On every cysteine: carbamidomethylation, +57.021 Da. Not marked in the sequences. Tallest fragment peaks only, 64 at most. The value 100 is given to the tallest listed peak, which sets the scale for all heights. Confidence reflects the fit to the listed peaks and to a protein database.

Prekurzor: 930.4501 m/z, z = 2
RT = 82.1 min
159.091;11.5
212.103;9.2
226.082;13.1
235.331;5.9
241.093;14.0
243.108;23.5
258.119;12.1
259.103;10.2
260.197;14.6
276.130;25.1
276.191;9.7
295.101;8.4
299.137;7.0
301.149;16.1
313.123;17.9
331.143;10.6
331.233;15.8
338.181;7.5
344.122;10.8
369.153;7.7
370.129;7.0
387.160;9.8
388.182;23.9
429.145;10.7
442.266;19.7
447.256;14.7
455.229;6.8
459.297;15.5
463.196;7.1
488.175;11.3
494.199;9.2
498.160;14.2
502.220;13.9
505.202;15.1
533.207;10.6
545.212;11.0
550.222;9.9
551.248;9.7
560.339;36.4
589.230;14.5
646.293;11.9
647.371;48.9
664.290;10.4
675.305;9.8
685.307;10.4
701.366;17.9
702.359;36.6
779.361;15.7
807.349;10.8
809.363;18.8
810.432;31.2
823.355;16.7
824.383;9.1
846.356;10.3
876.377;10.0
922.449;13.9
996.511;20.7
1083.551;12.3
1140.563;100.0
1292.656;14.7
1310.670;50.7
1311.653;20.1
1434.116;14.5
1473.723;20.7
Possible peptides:
1) GSNQYGIGSWYSTQALK, very strong, 99%
Mods: none
Calculated mass: 1858.8850 Da
Error: +0.4 ppm
Matched intensity: 51%
Bonds covered: 11 of 16
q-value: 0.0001
From protein: Malate dehydrogenase (g.14850, A0A1B6EZH5)
Position in protein: 114-130
Peak annotations:
260.197 → y2 +LK
331.233 → y3 +A
560.339 → y5 +TQ
647.371 → y6 +S
810.432 → y7 +Y
996.511 → y8 +W
1083.551 → y9 +S
1140.563 → y10 +G
1310.670 → y12 +GI
1473.723 → y13 +Y
259.103 → b3 +GSN
387.160 → b4 +Q
550.222 → b5 +Y
442.266 → y4-NH3
1292.656 → y12-H2O
241.093 → b3-H2O
369.153 → b4-H2O
589.230 → b6-H2O
243.108 → NQ internal
301.149 → TQA internal
388.182 → STQA internal
494.199 → GSWY internal
159.091 → immonium W

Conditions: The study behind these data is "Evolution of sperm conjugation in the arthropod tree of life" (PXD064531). Proteolysis: trypsin. Spectrometer: Orbitrap Fusion Lumos.